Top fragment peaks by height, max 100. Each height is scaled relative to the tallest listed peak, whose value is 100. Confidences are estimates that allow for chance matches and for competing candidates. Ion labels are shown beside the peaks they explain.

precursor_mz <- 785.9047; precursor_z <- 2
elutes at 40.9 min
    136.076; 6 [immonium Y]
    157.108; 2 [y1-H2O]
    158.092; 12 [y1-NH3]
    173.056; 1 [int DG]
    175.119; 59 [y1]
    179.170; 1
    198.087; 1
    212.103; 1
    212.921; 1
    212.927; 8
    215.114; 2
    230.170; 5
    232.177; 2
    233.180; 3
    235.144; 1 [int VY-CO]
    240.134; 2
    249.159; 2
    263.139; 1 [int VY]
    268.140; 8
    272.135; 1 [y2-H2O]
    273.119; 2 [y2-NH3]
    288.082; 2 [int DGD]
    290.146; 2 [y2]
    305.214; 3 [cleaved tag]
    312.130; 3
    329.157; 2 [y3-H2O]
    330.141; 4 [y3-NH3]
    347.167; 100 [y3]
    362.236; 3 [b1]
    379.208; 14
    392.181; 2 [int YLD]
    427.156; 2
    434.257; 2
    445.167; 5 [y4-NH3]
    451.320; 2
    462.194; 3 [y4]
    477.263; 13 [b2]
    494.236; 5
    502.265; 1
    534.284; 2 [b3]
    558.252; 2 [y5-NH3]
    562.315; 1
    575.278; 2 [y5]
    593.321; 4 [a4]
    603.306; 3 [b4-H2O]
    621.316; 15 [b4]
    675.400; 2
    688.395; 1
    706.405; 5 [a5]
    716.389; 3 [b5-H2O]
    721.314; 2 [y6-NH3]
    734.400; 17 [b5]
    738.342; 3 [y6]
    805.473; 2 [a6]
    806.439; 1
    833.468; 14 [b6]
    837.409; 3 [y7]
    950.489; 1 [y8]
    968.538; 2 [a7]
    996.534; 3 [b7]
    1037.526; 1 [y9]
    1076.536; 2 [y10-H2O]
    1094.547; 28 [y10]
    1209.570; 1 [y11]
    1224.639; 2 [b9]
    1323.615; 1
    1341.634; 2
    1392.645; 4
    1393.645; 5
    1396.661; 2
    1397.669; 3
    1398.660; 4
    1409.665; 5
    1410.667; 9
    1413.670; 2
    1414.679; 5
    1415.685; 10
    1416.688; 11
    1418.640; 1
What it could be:
1) [+304.2071]-GDGSIVYLDGDR - 0.99
Modified residues: a TMTpro tag on the N-terminus | Formula: C61[13C]7H108N16[15N]2O24 | Precursor error: -0.7 ppm | Intensity explained: 72% | Bond coverage: 11 of 11 | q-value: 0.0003 | Protein match: Deubiquitinating protein VCPIP1 (Vcpip1, Q8CF97) | Protein's organism: Rattus norvegicus | Neutral mass: 1569.795 Da | Stretches of unproven order: none

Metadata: The sample under study is from Rattus norvegicus. Recorded for this sample: material: whole brain. Digest: trypsin. Peptides were fragmented with HCD and the spectra were recorded on Orbitrap Fusion.